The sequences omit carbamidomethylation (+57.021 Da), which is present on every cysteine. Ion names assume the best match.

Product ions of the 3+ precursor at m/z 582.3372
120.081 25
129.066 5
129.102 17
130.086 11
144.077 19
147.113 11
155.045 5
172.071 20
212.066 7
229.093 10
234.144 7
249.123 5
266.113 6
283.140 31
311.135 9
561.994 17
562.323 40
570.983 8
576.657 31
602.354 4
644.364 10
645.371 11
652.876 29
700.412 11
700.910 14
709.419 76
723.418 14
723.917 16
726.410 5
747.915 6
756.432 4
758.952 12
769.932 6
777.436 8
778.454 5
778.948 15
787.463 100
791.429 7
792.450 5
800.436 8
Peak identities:
129.102 → y1-H2O
130.086 → y1-NH3
144.077 → a1
147.113 → y1
172.071 → b1
212.066 → b2-NH3
229.093 → b2
234.144 → y2
311.135 → b3-NH3
576.657 → precursor-NH3^3+
602.354 → y10^2+
644.364 → y11-NH3^2+
652.876 → y11^2+
700.412 → y12-H2O^2+
700.910 → y12-NH3^2+
709.419 → y12^2+
747.915 → b13-NH3^2+
756.432 → b13^2+
758.952 → y13^2+
778.454 → y14-H2O^2+
778.948 → y14-NH3^2+
787.463 → y14^2+
791.429 → b14-NH3^2+
Putative peptide: [+43.0058]-QGVLTNSRVRLLMSK (low)
Observed mass: 1743.990 Da

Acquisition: The sample material stems from Trichoplusia ni. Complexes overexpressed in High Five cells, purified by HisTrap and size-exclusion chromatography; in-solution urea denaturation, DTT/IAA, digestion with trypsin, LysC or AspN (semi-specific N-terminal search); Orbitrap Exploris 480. Sample details: strain: High Five cells; material: purified recombinant human UBR4/KCMF1/CALM1 complex with copurified insect proteins; extract: HisTrap affinity and size-exclusion purification. Digest: trypsin. Peptides were fragmented with HCD and the spectra were recorded on Orbitrap Exploris 480.